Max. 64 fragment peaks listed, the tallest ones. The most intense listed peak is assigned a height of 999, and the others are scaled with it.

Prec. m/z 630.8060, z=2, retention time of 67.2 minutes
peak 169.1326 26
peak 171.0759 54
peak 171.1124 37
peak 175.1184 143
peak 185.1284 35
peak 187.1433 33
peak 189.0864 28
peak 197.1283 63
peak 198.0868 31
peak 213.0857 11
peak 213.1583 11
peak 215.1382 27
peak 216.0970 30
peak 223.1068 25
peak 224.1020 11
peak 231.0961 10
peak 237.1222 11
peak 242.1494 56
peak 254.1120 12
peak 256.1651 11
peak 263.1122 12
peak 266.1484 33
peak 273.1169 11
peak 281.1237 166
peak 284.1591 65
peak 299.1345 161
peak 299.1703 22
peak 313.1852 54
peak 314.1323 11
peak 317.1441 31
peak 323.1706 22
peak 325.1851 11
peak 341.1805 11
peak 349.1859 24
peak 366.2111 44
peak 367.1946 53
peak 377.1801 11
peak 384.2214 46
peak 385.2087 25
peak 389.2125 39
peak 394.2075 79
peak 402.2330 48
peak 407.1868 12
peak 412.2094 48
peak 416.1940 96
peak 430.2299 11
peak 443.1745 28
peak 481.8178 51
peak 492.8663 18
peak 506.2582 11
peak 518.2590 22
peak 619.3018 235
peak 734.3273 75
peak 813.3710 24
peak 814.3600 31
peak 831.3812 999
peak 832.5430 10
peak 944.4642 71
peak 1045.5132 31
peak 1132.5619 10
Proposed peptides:
* GASTLPDTEVDR 0.99
Monoisotopic mass: 1259.5994 Da
Error: -1.5 ppm
Intensity explained: 69%
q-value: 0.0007
Specificity: one end was not made by the enzyme
Ions assigned:
- y1, 175.1184
- y3, 389.2125
- y4, 518.2590
- y5, 619.3018
- y6, 734.3273
- y7, 831.3812
- y7++, 416.1940
- y8, 944.4642
- y9, 1045.5132
- b3, 216.0970
- b4, 317.1441
- b5, 430.2299
- y2-NH3, 273.1169
- y7-H2O, 813.3710
- y7-NH3, 814.3600
- y7-H2O++, 407.1868
- b3-H2O, 198.0868
- b4-H2O, 299.1345
- a5, 402.2330
- int(ST-H2O), 171.0759
- int(TL-CO), 187.1433
- int(ST), 189.0864
- int(TL-H2O), 197.1283
- int(PD), 213.0857
- int(TL), 215.1382
- int(TE), 231.0961
- int(PDT), 314.1323
- int(PDTE), 443.1745

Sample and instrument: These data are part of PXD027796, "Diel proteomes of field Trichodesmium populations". Recorded for this sample: organism: Trichodesmium; material: colonies of mixed morphology; setting: open ocean surface, subtropical Atlantic; extract: SDS protein extract, tryptic digest. The protease here was trypsin. Spectrometer: Q Exactive HF.